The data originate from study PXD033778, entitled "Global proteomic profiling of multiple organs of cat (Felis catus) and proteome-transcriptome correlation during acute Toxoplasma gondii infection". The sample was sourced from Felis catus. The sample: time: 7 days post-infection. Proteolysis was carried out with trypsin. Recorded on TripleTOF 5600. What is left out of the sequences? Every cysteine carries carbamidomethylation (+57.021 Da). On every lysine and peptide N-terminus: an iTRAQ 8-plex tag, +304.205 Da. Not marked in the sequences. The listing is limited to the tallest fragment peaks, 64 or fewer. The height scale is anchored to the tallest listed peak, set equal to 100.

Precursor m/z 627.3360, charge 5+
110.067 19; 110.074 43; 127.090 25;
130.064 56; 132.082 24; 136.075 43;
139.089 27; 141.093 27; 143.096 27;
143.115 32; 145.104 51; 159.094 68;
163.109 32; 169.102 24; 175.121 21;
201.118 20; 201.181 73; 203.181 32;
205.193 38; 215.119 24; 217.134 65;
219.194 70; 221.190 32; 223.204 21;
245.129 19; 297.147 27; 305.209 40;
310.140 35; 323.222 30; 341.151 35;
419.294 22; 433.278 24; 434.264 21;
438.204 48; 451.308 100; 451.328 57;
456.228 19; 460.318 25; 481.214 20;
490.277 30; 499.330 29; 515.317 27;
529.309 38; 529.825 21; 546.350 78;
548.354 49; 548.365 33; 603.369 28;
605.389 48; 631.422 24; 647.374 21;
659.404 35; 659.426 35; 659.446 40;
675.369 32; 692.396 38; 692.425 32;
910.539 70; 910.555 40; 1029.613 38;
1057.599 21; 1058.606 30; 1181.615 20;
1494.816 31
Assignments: 548.37 y2 +PK; 605.39 y3 +G; 692.43 y4 +S; 433.28 b1 +Q; 546.35 b2 +L; 659.45 b3 +L; 910.54 b5 +HN; 1057.60 b6 +F; 529.31 b6(2+); 1494.82 b10; 675.37 b9-NH3(2+); 1029.61 a6; 310.14 PPD internal; 110.07 immonium H; 159.09 immonium W
What it could be: {"QLLHNFPPDQLTSSGAPFWSGPK": "fairly confident"}
Mass error: -6.9 ppm
Explained intensity: 27%
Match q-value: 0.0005
Protein: Ubiquitin-like modifier-activating enzyme 1 (UBA1, A0ABI7WAR7)
Protein positions: 738-760
Precursor neutral mass: 3131.644 Da
Order taken from the database: H4-N5, P7-Q10, L11-W19, P22-K23